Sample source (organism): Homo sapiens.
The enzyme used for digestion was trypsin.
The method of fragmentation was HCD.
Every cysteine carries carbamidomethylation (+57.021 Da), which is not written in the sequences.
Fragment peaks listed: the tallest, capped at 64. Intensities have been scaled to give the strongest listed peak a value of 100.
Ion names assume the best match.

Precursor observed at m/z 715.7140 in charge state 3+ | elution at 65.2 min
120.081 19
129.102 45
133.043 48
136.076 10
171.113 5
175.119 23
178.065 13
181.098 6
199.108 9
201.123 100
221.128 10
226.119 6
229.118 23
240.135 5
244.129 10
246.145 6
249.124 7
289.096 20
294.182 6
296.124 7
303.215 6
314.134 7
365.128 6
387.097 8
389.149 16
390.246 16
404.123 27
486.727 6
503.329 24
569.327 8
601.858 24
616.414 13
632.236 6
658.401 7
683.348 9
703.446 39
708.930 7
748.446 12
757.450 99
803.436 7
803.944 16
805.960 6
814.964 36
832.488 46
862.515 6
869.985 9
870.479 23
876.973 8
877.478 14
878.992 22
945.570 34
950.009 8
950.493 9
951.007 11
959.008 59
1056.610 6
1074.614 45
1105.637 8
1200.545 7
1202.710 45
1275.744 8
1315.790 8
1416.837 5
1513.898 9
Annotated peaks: y1+ +R (175.119) | y2+ +K (303.215) | y3+ +S (390.246) | y4+ +I (503.329) | y5+ +I (616.414) | y6+ +S (703.446) | y7+ +E (832.488) | y8+ +L (945.570) | y9+ +E (1074.614) | y10+ +K (1202.710) | y10++ (601.858) | y11+ +I (1315.790) | y11++ (658.401) | y12+ +T (1416.837) | y12++ (708.930) | y13+ +P (1513.898) | y13++ (757.450) | y14++ +D (814.964) | y15++ +Q (878.992) | y16++ +C (959.008) | b2+ +DL (229.118) | b3+ +C (389.149) | b5+ +QD (632.236) | y9-H2O+ (1056.610) | y13-H2O++ (748.446) | y14-H2O++ (805.960) | y15-H2O++ (869.985) | y15-NH3++ (870.479) | y16-H2O++ (950.009) | y16-NH3++ (950.493) | a2+ (201.123) | internal-PT-CO (171.113) | internal-PT-H2O (181.098) | internal-PT (199.108) | internal-CQ (289.096) | internal-DPT-H2O (296.124) | internal-DPT (314.134) | internal-CQD (404.123) | internal-PTIKE (569.327) | imm(C(cam)) (133.043)
Rank 1: DLCQDPTIKELESIISKR
Posterior probability: 0.99
PTMs: only the fixed ones
Mass error: +2.5 ppm
Matched intensity: 79%
Source protein: ADP-ribosyl cyclase/cyclic ADP-ribose hydrolase 1 (CD38, P28907)
Species: Homo sapiens
Observed mass: 2144.120 Da